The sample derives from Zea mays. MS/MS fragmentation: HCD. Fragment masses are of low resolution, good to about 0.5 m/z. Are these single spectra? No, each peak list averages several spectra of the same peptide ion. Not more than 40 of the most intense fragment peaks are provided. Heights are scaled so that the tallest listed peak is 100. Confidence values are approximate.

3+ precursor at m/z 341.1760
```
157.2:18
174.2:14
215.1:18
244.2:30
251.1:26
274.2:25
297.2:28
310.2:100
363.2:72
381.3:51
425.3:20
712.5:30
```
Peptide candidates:
1. TAHAMYSLK, 0.99
Modified residues: none
Formula: C45H72N12O13S
Explained intensity: 66%
Cleavages seen: 4 of 8
Order not shown by the fragments: T1-A2, M5-Y6, S7-K9
Peak assignments: 174.2 = y3(2+) | 310.2 = b3 | 363.2 = b4-H2O | 381.3 = b4 | 425.3 = y7(2+) | 712.5 = y6